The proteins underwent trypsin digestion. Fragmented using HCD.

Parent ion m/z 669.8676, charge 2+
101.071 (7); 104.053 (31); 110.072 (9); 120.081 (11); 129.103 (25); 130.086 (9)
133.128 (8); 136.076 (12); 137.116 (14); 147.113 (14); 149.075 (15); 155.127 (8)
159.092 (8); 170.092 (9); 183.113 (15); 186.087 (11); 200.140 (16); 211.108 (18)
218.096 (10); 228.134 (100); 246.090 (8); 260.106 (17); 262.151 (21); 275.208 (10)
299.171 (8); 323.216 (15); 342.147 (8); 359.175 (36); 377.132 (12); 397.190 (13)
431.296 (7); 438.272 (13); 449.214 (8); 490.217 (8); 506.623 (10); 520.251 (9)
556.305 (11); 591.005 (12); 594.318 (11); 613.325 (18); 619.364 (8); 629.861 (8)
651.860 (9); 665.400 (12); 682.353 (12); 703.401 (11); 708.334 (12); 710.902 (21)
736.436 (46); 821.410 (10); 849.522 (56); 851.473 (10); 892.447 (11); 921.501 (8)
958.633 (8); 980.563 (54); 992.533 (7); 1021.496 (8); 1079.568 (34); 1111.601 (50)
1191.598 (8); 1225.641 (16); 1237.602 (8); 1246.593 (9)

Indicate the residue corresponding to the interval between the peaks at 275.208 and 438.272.
Delta = 163.064; match: tyrosine (Y) (residue mass 163.063).

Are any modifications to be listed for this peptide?
None.

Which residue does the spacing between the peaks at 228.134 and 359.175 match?
The residue matching the gap of 131.041 is methionine (M), residue mass 131.040.

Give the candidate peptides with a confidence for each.
INMMLANLYKK [secure]

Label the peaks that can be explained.
imm(M) 104.053
y1-H2O 129.103
y1-NH3 130.086
imm(Y) 136.076
y1 147.113
int(AN) 186.087
a2 200.140
b2-NH3 211.108
int(NM-CO) 218.096
b2 228.134
int(NM) 246.090
y2 275.208
int(LAN) 299.171
b3-NH3 342.147
b3 359.175
int(NMM) 377.132
y3 438.272
b4 490.217
y9²⁺ 556.305
y10²⁺ 613.325
y5 665.400
y6 736.436
y7 849.522
y8 980.563
y9 1111.601
y10 1225.641

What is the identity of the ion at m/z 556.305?
The m/z 556.305 peak is y9²⁺, meaning the last 9 residues (MMLANLYKK), charge 2+.

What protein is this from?
Anaphase-promoting complex subunit 7 (ANAPC7, Q9UJX3), residues 137 to 147.

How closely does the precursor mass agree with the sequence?
The theoretical value, m/z 669.8673, yields a relative error of +0.5 ppm.

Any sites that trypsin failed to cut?
1: after K10.